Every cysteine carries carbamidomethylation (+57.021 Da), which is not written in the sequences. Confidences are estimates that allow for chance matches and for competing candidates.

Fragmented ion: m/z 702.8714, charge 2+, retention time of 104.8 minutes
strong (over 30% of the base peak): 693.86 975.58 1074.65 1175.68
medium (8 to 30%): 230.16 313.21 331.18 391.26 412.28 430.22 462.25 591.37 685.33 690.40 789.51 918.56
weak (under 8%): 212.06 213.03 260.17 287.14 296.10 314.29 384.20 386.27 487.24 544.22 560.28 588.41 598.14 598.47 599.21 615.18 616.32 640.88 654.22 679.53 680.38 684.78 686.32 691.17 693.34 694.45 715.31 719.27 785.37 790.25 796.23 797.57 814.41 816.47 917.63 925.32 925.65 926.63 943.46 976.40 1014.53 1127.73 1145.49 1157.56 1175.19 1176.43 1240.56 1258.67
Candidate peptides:
- TQTVGEVVEAMIK - 99%
Modified residues: none | Share of listed intensity explained: 84% | Bond coverage: 11 of 12 | Order not shown by the fragments: T1-Q2
Peak assignments: y2 260.17, y3 391.26, y4 462.25, y5 591.37, y6 690.40, y7 789.51, y8 918.56, y9 975.58, y10 1074.65, y11 1175.68, b2 230.16, b3 331.18, b4 430.22, b5 487.24, b6 616.32, b7 715.31, b8 814.41, b9 943.46, b10 1014.53, b11 1145.49, b12 1258.67, y11-H2O 1157.56, b2-H2O 212.06, b2-NH3 213.03, b3-H2O 313.21, b4-H2O 412.28, b8-NH3 797.57, b12-H2O 1240.56, precursor-H2O^2 693.86, y9 M+1 976.40

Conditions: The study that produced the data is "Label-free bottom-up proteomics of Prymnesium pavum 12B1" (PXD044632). Sample source (organism): Prymnesium parvum. Sample details: strain: 12B1; material: lyophilized cell pellet; extract: tryptic peptides (urea/SDS lysate). The peptides result from digestion with trypsin. MS instrument: Orbitrap Fusion | fragmentation: CID. Low-resolution MS/MS; allow 0.5 m/z on fragment masses.